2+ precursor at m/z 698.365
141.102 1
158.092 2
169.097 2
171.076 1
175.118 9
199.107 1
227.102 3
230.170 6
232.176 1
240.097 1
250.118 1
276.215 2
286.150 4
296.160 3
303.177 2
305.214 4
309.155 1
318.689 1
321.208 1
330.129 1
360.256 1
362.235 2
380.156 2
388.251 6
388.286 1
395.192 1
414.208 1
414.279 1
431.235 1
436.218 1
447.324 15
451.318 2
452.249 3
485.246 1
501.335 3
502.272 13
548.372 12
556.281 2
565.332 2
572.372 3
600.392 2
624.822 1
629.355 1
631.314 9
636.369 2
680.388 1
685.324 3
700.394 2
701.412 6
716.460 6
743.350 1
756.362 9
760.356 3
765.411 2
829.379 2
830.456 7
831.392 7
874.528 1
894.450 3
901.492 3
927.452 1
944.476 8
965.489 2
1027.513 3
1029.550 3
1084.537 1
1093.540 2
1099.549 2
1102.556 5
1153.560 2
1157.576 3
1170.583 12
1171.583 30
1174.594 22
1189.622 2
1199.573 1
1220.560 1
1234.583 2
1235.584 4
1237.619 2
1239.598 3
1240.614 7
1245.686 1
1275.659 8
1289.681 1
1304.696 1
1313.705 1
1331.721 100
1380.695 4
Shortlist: {"(tmtpro)-M(ox)IAEEAQQR": "secure"}
PTMs: a TMTpro tag on the N-terminus and oxidation on M1
Elemental formula: C51[13C]7H99N15[15N]2O20S
Intensity explained: 25%
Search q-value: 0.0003
Measured neutral mass: 1394.715 Da
Order not fixed by the main ion series: none
Matched peaks: 175.118 [y1 +R] | 303.177 [y2 +Q] | 431.235 [y3 +Q] | 502.272 [y4 +A] | 631.314 [y5 +E] | 760.356 [y6 +E] | 831.392 [y7 +A] | 944.476 [y8 +I] | 452.249 [b1 +(tmtpro)-M(ox)] | 565.332 [b2 +I] | 636.369 [b3 +A] | 765.411 [b4 +E] | 894.450 [b5 +E] | 965.489 [b6 +A] | 1093.540 [b7 +Q] | 158.092 [y1-NH3] | 286.150 [y2-NH3] | 414.208 [y3-NH3] | 485.246 [y4-NH3] | 927.452 [y8-NH3] | 501.335 [b2-CH4SO] | 572.372 [b3-CH4SO] | 701.412 [b4-CH4SO] | 830.456 [b5-CH4SO] | 901.492 [b6-CH4SO] | 1029.550 [b7-CH4SO] | 305.214 [cleaved tag]

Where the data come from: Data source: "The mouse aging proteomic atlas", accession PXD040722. Taxon: Mus musculus. Experimental condition: strain: C57BL/6J; genotype: wild type; mixed in run: ages 6, 15, 24 and 30 months. The proteins underwent trypsin digestion. Instrument: Orbitrap Fusion Lumos.